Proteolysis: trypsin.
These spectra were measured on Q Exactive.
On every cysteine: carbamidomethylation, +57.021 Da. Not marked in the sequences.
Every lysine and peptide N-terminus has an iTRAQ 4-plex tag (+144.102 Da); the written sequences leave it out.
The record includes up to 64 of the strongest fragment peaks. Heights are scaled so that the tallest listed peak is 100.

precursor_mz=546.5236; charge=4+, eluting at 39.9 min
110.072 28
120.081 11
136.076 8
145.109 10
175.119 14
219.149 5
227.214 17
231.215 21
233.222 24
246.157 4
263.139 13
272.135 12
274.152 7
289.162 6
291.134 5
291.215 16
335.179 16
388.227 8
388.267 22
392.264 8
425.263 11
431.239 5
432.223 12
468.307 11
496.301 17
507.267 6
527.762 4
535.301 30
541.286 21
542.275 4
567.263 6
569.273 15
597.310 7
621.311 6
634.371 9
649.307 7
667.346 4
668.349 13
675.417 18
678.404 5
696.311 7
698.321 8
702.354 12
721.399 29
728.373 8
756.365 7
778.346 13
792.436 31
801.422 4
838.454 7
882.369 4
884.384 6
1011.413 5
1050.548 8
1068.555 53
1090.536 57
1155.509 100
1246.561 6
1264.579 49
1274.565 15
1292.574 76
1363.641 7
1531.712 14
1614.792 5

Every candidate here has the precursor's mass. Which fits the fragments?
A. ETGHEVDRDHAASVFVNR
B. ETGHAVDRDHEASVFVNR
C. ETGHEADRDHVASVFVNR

Chosen: C (ETGHEADRDHVASVFVNR). The counts of b and y ions that match are 13 for A, 12 for B and 16 for C.

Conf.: 99%
Peak annotations: 110.07 is H immonium, 120.08 is F immonium, 145.11 is cleaved tag, 175.12 is y1, 246.16 is a1, 272.14 is y2-NH3, 274.15 is b1, 289.16 is y2, 388.23 is y3, 432.22 is b3, 535.30 is y4, 541.29 is a4, 542.28 is prec-NH3^4+, 569.27 is b4, 634.37 is y5, 696.31 is b11^2+, 698.32 is b5, 721.40 is y6, 792.44 is y7, 884.38 is b7, 1155.51 is b9, 1264.58 is a10, 1274.57 is b10-H2O, 1292.57 is b10, 1531.71 is b13-H2O, 1614.79 is y14